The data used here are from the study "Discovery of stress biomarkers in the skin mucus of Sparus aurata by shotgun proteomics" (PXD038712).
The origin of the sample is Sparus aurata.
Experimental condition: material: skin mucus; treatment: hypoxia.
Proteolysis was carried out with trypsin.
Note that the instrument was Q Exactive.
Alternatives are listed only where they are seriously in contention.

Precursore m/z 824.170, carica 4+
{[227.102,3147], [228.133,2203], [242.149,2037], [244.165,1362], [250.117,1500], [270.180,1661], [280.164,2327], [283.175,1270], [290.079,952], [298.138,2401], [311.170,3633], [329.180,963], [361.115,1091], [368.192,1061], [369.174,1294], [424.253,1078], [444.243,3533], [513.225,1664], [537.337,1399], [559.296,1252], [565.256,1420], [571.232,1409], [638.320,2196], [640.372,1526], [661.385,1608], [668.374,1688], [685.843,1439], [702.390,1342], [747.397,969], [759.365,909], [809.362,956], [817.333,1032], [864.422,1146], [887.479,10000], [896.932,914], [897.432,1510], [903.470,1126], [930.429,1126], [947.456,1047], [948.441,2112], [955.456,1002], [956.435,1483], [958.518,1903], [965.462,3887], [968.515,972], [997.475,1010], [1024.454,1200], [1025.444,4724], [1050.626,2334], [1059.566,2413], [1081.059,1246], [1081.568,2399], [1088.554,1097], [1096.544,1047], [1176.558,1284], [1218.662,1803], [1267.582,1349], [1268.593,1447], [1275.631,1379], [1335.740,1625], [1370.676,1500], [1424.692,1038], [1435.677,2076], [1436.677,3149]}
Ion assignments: 298.138 int. PEA; 311.170 int. PNV; 368.192 b_4; 369.174 int. PEAA; 424.253 int. PNVI; 444.243 y_8^2+; 537.337 int. PNVIL; 571.232 int. PEAASD; 661.385 y_6; 887.479 y_8; 896.932 y_17^2+; 897.432 y_17^2+ M+1; 947.456 b_10-H2O; 948.441 b_10-NH3; 958.518 y_9; 965.462 b_10; 1059.566 y_10; 1176.558 b_12; 1275.631 b_13; 1424.692 y_13
Possible peptides:
- GPNVNTEGPVPNVILPEAASDYTAPEINSSIK - high, 90%
Elemental formula: C144H229N37O51 | Protein: AHNAK nucleoprotein (AHNAK, A0A671VWS5) | Position in protein: 454-485 | Species: Sparus aurata | Residues the ladder does not order: G1-V4, N5-V10, P11-N12, P16-A19, S20-Y22, P25-E26, I27-K32